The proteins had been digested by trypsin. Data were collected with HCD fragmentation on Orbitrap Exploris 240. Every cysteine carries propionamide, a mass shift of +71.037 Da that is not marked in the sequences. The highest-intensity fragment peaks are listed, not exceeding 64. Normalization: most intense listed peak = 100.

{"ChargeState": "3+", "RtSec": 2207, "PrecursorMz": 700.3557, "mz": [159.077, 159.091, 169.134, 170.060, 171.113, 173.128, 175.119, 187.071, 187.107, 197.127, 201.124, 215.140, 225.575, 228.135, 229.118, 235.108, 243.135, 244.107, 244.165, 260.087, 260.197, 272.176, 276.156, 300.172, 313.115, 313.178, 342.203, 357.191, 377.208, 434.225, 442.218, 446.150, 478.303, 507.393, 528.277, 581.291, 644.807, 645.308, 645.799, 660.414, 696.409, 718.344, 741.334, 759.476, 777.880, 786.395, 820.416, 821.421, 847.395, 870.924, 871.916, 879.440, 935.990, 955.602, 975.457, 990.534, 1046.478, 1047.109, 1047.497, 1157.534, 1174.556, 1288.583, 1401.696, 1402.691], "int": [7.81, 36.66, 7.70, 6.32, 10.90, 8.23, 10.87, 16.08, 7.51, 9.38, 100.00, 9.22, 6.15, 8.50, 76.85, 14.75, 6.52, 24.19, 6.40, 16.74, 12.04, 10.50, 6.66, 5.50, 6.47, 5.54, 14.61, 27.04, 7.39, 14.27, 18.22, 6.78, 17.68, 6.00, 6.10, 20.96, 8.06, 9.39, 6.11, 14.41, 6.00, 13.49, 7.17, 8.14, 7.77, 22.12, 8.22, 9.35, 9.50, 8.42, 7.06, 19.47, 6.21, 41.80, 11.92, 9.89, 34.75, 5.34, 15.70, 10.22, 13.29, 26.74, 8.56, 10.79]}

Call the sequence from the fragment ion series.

Precursor at m/z 700.3557 and 3+, hence neutral mass 2098.045 Da.

Beginning at water plus a proton (19.018), read the y ions from the C-terminus:
y2 276.156: +257.138 = a gap that fits E + K, or R + T (order open)
y3 377.208: +101.052 = T
y4 434.225: +57.017 = G
y5 581.291: +147.066 = F
y6 718.344: +137.053 = H
y7 847.395: +129.051 = E
y8 975.457: +128.062 = Q
y9 1046.478: +71.021 = A
y10 1174.556: +128.078 = Q
y11 1288.583: +114.027 = N
Between the last y ion and the whole peptide (MH+): 810.47 = a gap (residues unknown)

From the N-terminus, the b series, with one proton (1.007) as its origin:
b2 229.118: +228.111 = a gap that fits D + L/I, or E + V, or M + P (order open)
b3 342.203: +113.085 = L/I
b4 528.277: +186.074 = W

Between the cleavages of b 528.277 and y 1288.583, by the precursor mass: 283.20 = a gap (residues unknown)

These singly charged ions give only part of the sequence: (228.111 Da)LW(283.20 Da)NQAQEHFGT(257.138 Da). Any L could be I.

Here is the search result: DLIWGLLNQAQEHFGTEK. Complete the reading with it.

- DL: calculated 228.111, observed 228.111
- GLL: calculated 283.190, observed 283.20
- EK: calculated 257.138, observed 257.138
Its calculated mass is 2098.048 Da, and the precursor gives 2098.045.

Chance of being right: 99%
Labelled peaks: 159.077 [internal GT]; 159.091 [imm(W)]; 171.113 [internal GL]; 201.124 [a2]; 228.135 [internal LN]; 229.118 [b2]; 244.107 [internal WG]; 272.176 [internal IW-CO]; 276.156 [y2]; 300.172 [internal IW]; 342.203 [b3]; 357.191 [internal IWG]; 377.208 [y3]; 434.225 [y4]; 528.277 [b4]; 581.291 [y5]; 644.807 [y11^2]; 645.308 [y11^2 iso1]; 718.344 [y6]; 777.880 [y14-NH3^2]; 786.395 [y14^2]; 847.395 [y7]; 870.924 [y15-NH3^2]; 879.440 [y15^2]; 935.990 [y16^2]; 975.457 [y8]; 1046.478 [y9]; 1157.534 [y10-NH3]; 1174.556 [y10]; 1288.583 [y11]; 1401.696 [y12]; 1402.691 [y12 iso1]